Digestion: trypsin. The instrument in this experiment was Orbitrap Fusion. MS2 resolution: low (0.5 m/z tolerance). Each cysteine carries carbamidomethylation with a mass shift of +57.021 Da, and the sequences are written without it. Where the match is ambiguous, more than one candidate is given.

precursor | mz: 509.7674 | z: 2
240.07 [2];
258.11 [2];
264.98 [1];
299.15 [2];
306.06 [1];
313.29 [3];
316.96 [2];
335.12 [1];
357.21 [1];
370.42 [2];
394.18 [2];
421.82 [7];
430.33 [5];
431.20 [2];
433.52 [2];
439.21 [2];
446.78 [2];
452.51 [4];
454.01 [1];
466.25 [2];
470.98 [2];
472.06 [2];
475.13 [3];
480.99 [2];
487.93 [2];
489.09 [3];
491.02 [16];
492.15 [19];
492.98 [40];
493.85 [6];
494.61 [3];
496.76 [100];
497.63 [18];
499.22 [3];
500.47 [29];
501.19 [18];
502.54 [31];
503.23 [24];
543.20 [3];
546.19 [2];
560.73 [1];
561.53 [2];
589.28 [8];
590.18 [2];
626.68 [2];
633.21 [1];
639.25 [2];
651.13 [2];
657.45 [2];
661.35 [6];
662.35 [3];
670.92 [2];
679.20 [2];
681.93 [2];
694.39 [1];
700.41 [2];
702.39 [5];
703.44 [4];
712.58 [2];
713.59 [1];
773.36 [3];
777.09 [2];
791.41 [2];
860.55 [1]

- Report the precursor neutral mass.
  1017.520 Da, i.e. (m/z − 1.00728) × 2.

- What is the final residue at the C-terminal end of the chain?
  Residue: arginine (R).

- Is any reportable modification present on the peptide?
  No reportable modification.

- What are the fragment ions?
  y6 589.28, b5 430.33, b6-18 499.22, precursor-18^2 500.47, y6 isotope 590.18

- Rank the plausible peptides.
  TGSALSANAAR
Match probability: 0.99